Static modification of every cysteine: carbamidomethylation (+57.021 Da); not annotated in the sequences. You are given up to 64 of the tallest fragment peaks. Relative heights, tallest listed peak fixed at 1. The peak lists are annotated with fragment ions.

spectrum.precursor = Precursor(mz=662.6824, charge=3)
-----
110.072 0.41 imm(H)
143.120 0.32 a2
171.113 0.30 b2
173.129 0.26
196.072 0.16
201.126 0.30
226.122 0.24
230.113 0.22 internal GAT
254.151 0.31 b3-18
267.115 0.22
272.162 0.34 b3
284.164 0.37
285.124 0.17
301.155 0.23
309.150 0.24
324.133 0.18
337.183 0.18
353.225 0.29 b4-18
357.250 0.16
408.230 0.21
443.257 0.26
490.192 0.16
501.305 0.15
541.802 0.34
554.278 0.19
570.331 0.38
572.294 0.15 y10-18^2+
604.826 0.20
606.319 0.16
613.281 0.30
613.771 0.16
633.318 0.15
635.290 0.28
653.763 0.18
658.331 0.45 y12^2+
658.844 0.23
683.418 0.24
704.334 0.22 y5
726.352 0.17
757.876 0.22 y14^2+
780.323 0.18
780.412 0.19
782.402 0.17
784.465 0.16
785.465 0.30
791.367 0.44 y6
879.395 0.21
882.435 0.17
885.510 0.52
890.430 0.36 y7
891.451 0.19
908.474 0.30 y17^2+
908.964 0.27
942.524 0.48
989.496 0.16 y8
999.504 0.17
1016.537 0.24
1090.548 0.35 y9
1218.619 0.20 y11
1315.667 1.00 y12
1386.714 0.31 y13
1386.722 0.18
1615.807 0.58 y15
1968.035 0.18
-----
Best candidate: AVTVTQAPGATVVSYQEHK
Confidence: 99%
Other possibilities: nothing close
Modifications: none; Elemental formula: C87H140N24O29; Monoisotopic mass: 1985.0218 Da; Precursor mass error: +1.8 ppm; Matched intensity: 41%; Precursor neutral mass: 1985.025 Da; Specificity: one end was not made by the enzyme; Residues whose order the peaks leave open: A1-V2, G9-A10, Y15-K19

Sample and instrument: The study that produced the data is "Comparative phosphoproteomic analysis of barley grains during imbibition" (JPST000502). Recorded for this sample: organism: Hordeum vulgare; strain: Golden Promise; material: embryo; extract: phosphopeptide enrichment (HAMMOC, titania). Peptides were generated by digestion with trypsin. The instrument in this experiment was TripleTOF 5600.